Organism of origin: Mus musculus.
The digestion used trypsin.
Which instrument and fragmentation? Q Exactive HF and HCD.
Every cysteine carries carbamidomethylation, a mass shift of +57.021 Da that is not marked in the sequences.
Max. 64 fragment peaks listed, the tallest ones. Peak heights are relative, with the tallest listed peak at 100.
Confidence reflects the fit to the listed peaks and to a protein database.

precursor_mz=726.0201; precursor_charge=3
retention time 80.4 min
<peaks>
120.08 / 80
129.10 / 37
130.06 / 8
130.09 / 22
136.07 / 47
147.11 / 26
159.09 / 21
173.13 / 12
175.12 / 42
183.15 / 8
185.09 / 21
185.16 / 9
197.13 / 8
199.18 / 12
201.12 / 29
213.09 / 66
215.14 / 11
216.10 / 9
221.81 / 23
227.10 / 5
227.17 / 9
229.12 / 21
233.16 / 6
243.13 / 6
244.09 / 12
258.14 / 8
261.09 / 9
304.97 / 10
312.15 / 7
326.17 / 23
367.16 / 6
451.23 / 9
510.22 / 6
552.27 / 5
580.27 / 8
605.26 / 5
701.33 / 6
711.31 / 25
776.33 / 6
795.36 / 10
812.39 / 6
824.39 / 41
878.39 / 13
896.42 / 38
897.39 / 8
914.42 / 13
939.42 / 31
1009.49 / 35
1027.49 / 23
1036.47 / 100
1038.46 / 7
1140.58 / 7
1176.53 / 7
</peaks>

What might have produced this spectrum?
VDLSHSSSTLLPDLMEFER
Estimated confidence: almost certain
Other contenders: none in contention

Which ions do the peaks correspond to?
m/z 175.12: y1
m/z 451.23: y3
m/z 580.27: y4
m/z 711.31: y5
m/z 824.39: y6
m/z 939.42: y7
m/z 1036.47: y8
m/z 552.27: b5
m/z 914.42: b9
m/z 1027.49: b10
m/z 1140.58: b11
m/z 510.22: y8-17^2
m/z 795.36: b8-18
m/z 896.42: b9-18
m/z 1009.49: b10-18
m/z 173.13: internal-LS-28
m/z 185.09: internal-PD-28
m/z 197.13: internal-TL-18
m/z 199.18: internal-LL-28
m/z 201.12: internal-LS
m/z 213.09: internal-PD
m/z 215.14: internal-TL
m/z 227.17: internal-LL
m/z 229.12: internal-DL
m/z 261.09: internal-ME
m/z 326.17: internal-LPD
m/z 120.08: immonium F

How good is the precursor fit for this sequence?
The calculated m/z comes out at 726.0245, for an error of -6.1 ppm.

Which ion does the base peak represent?
Peak at m/z 1036.47, assigned y8: the last 8 residues (PDLMEFER), charge 1+.